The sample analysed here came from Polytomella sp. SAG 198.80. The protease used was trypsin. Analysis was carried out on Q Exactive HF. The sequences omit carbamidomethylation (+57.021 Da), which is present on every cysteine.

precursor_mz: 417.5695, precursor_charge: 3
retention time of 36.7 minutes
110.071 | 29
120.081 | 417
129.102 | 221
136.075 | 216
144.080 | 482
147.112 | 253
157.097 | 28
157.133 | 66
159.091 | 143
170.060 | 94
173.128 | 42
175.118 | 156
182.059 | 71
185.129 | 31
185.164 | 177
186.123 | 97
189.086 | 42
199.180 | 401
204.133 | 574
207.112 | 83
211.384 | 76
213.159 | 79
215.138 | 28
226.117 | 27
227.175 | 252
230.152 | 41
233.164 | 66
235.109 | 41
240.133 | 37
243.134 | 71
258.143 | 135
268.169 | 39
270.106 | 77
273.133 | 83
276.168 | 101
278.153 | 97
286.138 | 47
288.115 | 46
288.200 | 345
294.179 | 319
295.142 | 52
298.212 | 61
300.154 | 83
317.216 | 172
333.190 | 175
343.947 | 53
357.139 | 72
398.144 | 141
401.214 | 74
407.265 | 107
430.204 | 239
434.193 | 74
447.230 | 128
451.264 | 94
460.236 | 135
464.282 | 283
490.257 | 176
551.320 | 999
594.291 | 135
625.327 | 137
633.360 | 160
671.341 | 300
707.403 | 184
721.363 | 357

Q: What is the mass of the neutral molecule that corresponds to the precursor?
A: Using (m/z − 1.00728) × 3, the mass is 1249.687 Da.

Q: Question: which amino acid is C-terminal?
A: Residue: lysine (K).

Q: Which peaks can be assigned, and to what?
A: 120.081 imm(F), 129.102 y1-H2O, 147.112 y1, 157.097 int GV, 189.086 int ST, 199.180 a2, 204.133 y3++, 227.175 b2, 240.133 int SGL-H2O, 258.143 int SGL, 276.168 y5++, 286.138 int EGV, 294.179 y2, 407.265 y3, 464.282 y4, 551.320 y5, 633.360 y6-NH3, 707.403 y7

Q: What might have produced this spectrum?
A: IISTEGVSGLFK
Match confidence: 99%
Close rivals: none